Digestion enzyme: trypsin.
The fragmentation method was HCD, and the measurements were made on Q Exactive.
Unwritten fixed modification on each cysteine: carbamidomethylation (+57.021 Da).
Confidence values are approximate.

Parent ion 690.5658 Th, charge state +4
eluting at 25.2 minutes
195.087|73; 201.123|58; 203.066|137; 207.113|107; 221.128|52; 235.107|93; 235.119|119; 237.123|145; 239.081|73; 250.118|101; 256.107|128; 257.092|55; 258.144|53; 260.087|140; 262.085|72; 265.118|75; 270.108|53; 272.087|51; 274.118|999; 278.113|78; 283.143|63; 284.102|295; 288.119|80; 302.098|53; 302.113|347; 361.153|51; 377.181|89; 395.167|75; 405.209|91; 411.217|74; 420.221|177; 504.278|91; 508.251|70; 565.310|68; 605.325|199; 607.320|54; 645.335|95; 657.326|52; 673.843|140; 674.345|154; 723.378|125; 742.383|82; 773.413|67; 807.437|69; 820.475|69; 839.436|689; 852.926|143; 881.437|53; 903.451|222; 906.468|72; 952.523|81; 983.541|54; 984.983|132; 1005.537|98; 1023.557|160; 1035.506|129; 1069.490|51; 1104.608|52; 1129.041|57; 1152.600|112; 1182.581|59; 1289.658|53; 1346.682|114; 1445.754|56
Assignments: y3 +TER at 405.209; y4 +V at 504.278; y5 +T at 605.325; y6 +H at 742.383; y7 +P at 839.436; y7^2+ at 420.221; y8 +L at 952.523; y9 +A at 1023.557; y10 +E at 1152.600; y11 +H at 1289.658; y11^2+ at 645.335; y12 +G at 1346.682; y12^2+ at 673.843; y13 +V at 1445.754; y13^2+ at 723.378; y15^2+ +CV at 852.926; y16^2+ +T at 903.451; y17^2+ +Y at 984.983; y18^2+ +T at 1035.506; b2 +DW at 302.113; y7-18^2+ at 411.217; b2-18 at 284.102; a2 at 274.118; a3 at 361.153; GH internal at 195.087; TV internal at 201.123; SD internal at 203.066; PH internal at 235.119; TY-28 internal at 237.123; SDG internal at 260.087; TC internal at 262.085; TY internal at 265.118; GET-18 internal at 270.108; GET internal at 288.119; DGE internal at 302.098; GHEA internal at 395.167; y12^2+ isotope at 674.345
ID: DWSDGETYTCVVGHEALPHTVTER (prob. 0.99)
Elemental formula: C118H175N33O42S | Calculated monoisotopic mass: 2758.2293 Da | Bond coverage: 16 of 23 | Measured neutral mass: 2758.234 Da